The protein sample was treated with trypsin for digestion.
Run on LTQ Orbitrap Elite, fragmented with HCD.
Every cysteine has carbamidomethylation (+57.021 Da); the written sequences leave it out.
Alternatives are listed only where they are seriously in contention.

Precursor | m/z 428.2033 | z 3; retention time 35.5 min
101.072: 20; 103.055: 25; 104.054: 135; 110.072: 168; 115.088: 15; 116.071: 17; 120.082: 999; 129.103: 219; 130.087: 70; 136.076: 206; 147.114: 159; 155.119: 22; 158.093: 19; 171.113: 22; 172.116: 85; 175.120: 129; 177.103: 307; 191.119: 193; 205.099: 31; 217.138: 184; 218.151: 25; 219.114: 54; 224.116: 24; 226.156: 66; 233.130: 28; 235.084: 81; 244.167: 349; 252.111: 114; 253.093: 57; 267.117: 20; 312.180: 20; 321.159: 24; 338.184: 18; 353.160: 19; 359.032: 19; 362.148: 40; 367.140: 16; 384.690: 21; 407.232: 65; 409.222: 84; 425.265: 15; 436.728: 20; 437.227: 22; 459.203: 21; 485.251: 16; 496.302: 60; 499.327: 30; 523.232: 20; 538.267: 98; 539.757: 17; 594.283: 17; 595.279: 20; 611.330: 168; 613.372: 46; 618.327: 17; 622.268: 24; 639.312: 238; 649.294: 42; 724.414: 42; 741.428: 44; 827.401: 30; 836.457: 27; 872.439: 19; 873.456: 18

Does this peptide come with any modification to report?
No, nothing to report.

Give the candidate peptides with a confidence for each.
GFNHTSTMYPK
How sure: 99%

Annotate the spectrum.
m/z 147.114: y1
m/z 244.167: y2
m/z 407.232: y3
m/z 538.267: y4
m/z 827.401: y7
m/z 539.757: y9 2+
m/z 205.099: b2
m/z 129.103: y1-H2O
m/z 130.087: y1-NH3
m/z 226.156: y2-H2O
m/z 177.103: a2
m/z 224.116: int(NH-CO)
m/z 252.111: int(NH)
m/z 353.160: int(NHT)
m/z 104.054: M immonium
m/z 110.072: H immonium
m/z 120.082: F immonium
m/z 136.076: Y immonium

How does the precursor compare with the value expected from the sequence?
The m/z calculates to 428.2010, so the error is +5.3 ppm.

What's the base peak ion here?
m/z: 120.082 | Ion: F immonium | Description: the immonium ion of phenylalanine

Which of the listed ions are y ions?
y1, y2, y3, y4, y7 and y9.